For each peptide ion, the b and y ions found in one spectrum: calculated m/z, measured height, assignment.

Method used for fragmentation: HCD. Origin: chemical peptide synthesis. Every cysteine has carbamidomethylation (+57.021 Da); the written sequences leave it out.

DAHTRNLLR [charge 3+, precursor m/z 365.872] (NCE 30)
175.119  51% = y1+
187.071  6% = b2+
288.203  14% = y2+
291.143  2% = b5++
324.130  4% = b3+
336.219  12% = y5++
386.743  100% = y6++
401.287  6% = y3+
404.707  2% = b7++
455.272  87% = y7++
490.791  14% = y8++
515.330  11% = y4+

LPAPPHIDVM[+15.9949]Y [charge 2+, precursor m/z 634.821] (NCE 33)
182.081  100% = y1+
211.144  88% = b2+
282.181  26% = b3+
329.117  36% = y2+
421.232  16% = b8++
470.766  16% = b9++
578.279  20% = y10++
613.346  19% = b6+
841.457  24% = b8+
890.408  16% = y7+
940.525  24% = b9+
987.460  100% = y8+
1058.498  27% = y9+
1087.560  24% = b10+
1155.550  47% = y10+

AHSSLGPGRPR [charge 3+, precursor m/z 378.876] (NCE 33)
175.119  18% = y1+
209.103  48% = b2+
272.172  12% = y2+
291.677  14% = y5++
296.135  3% = b3+
320.188  16% = y6++
376.730  13% = y7++
420.246  34% = y8++
463.762  100% = y9++
532.291  23% = y10++
582.347  6% = y5+
639.369  16% = y6+
752.453  3% = y7+

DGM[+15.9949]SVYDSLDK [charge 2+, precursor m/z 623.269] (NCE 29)
147.113  8% = y1+
173.056  6% = b2+
262.140  19% = y2+
320.091  34% = b3+
375.224  7% = y3+
407.123  8% = b4+
462.256  23% = y4+
506.192  3% = b5+
537.245  6% = y9++
577.283  22% = y5+
740.346  100% = y6+
839.415  31% = y7+
926.447  78% = y8+
1073.482  2% = y9+

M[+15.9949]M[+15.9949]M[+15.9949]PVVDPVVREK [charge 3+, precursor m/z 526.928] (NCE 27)
147.113  1% = y1+
295.078  5% = b2+
364.227  100% = y6++
421.740  14% = y7++
432.257  2% = y3+
442.113  12% = b3+
471.274  3% = y8++
531.325  16% = y4+
539.166  2% = b4+
569.335  23% = y10++
630.393  7% = y5+
638.235  21% = b5+
642.853  9% = y11++
716.370  1% = y12++
727.446  26% = y6+
737.303  6% = b6+
842.473  8% = y7+
852.330  12% = b7+
941.541  3% = y8+

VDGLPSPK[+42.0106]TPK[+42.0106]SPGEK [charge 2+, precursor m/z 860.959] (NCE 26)
215.103  2% = b2+
272.124  20% = b3+
385.208  9% = b4+
430.230  10% = y4+
482.261  1% = b5+
517.262  5% = y5+
569.293  3% = b6+
576.817  44% = y10++
620.333  3% = y11++
668.859  100% = y12++
725.401  3% = y13++
753.912  2% = y14++
784.420  18% = y7+
836.451  2% = b8+
885.468  8% = y8+
937.499  3% = b9+
1055.573  1% = y9+
1152.626  20% = y10+
1239.658  5% = y11+
1291.689  2% = b12+
1336.711  37% = y12+

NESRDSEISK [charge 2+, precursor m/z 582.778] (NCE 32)
147.113  56% = y1+
234.145  82% = y2+
244.093  8% = b2+
347.229  20% = y3+
409.667  8% = b7++
461.235  25% = y8++
476.271  6% = y4+
509.725  6% = b9++
525.757  5% = y9++
563.304  9% = y5+
602.253  14% = b5+
818.328  100% = b7+
921.464  10% = y8+
931.412  71% = b8+
1018.444  25% = b9+

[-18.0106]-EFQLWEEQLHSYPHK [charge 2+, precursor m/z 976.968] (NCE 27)
147.113  6% = y1+
259.108  5% = b2+
284.172  10% = y2+
381.224  56% = y3+
387.166  100% = b3+
500.250  49% = b4+
544.288  16% = y4+
631.320  31% = y5+
686.330  37% = b5+
727.347  24% = y11++
768.379  32% = y6+
783.889  9% = y12++
815.372  8% = b6+
881.463  12% = y7+
903.915  12% = b14++
944.415  5% = b7+
1009.521  15% = y8+
1138.564  21% = y9+
1185.557  5% = b9+
1267.607  37% = y10+
1322.616  12% = b10+
1409.648  8% = b11+
1453.686  21% = y11+
1572.712  10% = b12+

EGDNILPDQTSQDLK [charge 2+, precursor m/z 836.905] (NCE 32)
147.113  4% = y1+
260.197  6% = y2+
302.098  2% = b3+
375.224  3% = y3+
416.141  11% = b4+
503.282  4% = y4+
516.254  4% = y9++
529.225  19% = b5+
590.314  9% = y5+
642.309  7% = b6+
691.362  7% = y6+
819.421  10% = y7+
934.448  6% = y8+
1031.500  100% = y9+
1144.584  30% = y10+
1257.668  2% = y11+

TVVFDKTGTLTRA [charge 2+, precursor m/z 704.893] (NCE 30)
201.123  86% = b2+
246.156  3% = y2+
300.192  43% = b3+
347.204  4% = y3+
424.253  11% = y8++
447.260  5% = b4+
460.288  3% = y4+
481.767  11% = y9++
555.301  53% = y10++
561.336  5% = y5+
562.287  7% = b5+
604.835  100% = y11++
618.357  36% = y6+
654.370  8% = y12++
660.370  6% = b12++
690.382  3% = b6+
719.405  58% = y7+
791.430  7% = b7+
847.500  35% = y8+
962.527  45% = y9+
1109.595  53% = y10+
1208.663  30% = y11+

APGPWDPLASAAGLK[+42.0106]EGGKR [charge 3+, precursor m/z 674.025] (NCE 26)
169.097  14% = b2+
175.119  5% = y1+
226.119  5% = b3+
358.706  6% = y6++
415.248  8% = y7++
417.257  9% = y4+
443.759  15% = y8++
479.277  14% = y9++
509.251  5% = b5+
514.796  8% = y10++
546.299  18% = y5+
558.312  11% = y11++
593.831  9% = y12++
624.278  11% = b6+
698.899  94% = y14++
716.405  26% = y6+
721.330  5% = b7+
756.412  38% = y15++
829.489  8% = y7+
834.414  9% = b8+
849.452  26% = y16++
886.510  37% = y8+
897.979  26% = y17++
905.452  9% = b9+
926.489  100% = y18++
957.548  20% = y9+
975.016  6% = y19++
992.484  8% = b10+
1028.585  5% = y10+
1063.521  6% = b11+
1115.617  6% = y11+
1134.558  2% = b12+
1186.654  3% = y12+
1191.579  6% = b13+
1304.663  2% = b14+